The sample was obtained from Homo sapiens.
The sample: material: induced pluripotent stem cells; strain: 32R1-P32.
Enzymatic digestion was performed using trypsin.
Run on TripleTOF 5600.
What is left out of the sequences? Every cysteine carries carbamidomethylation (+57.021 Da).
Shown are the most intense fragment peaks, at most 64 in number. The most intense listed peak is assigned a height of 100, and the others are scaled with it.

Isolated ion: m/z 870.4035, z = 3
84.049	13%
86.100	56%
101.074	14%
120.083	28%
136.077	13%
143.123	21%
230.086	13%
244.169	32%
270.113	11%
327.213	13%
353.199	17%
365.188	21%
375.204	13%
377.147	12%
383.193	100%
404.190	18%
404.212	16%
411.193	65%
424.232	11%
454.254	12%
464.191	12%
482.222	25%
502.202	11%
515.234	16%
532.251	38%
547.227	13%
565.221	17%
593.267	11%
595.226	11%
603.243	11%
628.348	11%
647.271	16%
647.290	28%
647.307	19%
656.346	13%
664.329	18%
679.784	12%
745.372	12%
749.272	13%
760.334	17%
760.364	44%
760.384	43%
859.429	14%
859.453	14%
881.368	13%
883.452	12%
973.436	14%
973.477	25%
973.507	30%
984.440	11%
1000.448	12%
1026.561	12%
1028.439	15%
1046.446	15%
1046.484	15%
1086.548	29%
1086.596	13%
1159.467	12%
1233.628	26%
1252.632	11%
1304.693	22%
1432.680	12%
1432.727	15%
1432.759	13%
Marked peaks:
244.17	y_2
404.19	y_3
532.25	y_4
647.29	y_5
760.36	y_6
859.43	y_7
973.48	y_8
1086.55	y_9
1233.63	y_10
1432.73	y_12
411.19	b_4
482.22	b_5
1046.45	b_10
515.23	y_4-NH3
881.37	b_9-H2O
1028.44	b_10-H2O
1159.47	b_11-H2O
270.11	a_3
383.19	a_4
375.20	internal FLN
377.15	internal DNF
120.08	imm(F)
Peptide: (pyro)-QEGIATSDNFMQAFLNVLDQCPK
Confidence: 99%
Runners-up: none
Precursor error: -2.0 ppm; Share of listed intensity explained: 47%; Bond coverage: 13 of 22; Species: Homo sapiens; Neutral mass: 2608.189 Da